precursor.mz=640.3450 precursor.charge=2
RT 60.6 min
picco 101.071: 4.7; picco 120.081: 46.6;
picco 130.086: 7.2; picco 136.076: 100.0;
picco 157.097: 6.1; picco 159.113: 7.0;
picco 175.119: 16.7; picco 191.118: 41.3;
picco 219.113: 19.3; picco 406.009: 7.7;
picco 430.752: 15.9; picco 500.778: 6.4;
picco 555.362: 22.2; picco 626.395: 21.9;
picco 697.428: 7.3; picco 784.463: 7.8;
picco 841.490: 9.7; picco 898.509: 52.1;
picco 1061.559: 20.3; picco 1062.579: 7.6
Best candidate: AFYGGSAAPLAVR - 99%
PTMs: none
Molecular formula: C59H90N16O16
Calculated mass: 1278.6721 Da
Mass error: +2.6 ppm
Matched intensity: 85%
Bonds covered: 8 of 12
Measured neutral mass: 1278.675 Da
Order not shown by the fragments: A1-F2, P9-V12
Peaks accounted for:
Imm-Y	136.076
y10	898.509
Imm-F	120.081
a2	191.118
y5	555.362
y6	626.395
y11	1061.559
b2	219.113
y1	175.119
y9	841.490
y8	784.463
y7	697.428

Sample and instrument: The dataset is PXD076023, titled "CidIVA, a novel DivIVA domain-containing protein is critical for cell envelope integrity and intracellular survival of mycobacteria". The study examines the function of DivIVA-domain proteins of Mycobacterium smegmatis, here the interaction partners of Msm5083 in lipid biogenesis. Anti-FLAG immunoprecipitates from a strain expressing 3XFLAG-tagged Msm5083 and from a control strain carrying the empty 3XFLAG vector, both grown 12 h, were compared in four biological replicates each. The sample: organism: Mycobacterium smegmatis; material: cell lysate immunoprecipitate; treatment: anti-FLAG pull-down; time: 12 h growth. The protease used was trypsin. The measurements used orbitrap as the mass spectrometer and HCD for fragmentation.